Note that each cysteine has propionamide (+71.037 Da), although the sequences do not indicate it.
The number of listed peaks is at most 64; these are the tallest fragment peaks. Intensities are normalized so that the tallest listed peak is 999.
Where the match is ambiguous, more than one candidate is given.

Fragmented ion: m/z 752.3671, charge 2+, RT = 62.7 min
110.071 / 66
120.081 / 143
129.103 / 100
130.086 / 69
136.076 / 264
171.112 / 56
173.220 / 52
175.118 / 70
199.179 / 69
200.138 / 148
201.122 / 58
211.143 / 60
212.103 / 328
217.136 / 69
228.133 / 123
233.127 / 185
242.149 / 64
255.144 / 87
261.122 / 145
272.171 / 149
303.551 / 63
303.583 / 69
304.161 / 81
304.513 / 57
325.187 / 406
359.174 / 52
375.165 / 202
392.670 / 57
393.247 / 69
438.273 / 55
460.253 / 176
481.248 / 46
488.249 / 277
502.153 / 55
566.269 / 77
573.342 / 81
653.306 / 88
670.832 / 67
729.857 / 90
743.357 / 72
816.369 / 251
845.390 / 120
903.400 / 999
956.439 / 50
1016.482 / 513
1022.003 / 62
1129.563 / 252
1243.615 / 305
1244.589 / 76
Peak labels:
175.12,y1 +R
272.17,y2 +P
566.27,y4 +YM
653.31,y5 +S
816.37,y6 +Y
903.40,y7 +S
1016.48,y8 +I
1129.56,y9 +L
1243.62,y10 +N
670.83,y11++ +P
261.12,b2 +YP
375.17,b3 +N
488.25,b4 +L
255.14,y2-NH3
233.13,a2
460.25,a4
743.36,precursor-H2O++
200.14,int. NL-CO
201.12,int. IS
212.10,int. PN
228.13,int. NL
325.19,int. PNL
136.08,Y immonium
Top hit: YPNLISYSYMPR
Confidence in the match: 99%
Next best: -
Modifications: none
Chemical formula: C70H102N16O19S
Mass error: -2.1 ppm
Intensity explained: 74%
Cleavages seen: 10 of 11
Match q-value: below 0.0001
Organism: Bos taurus
Order taken from the database: Y9-M10

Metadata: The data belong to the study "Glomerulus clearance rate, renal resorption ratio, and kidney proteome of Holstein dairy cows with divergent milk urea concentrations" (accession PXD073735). The origin of the sample is Bos taurus. Conditions of this sample: strain: German Holstein; material: kidney cortex and medulla; medium: total mixed ration, 15% crude protein. Peptides were produced with trypsin as the protease. Run on Q Exactive HF.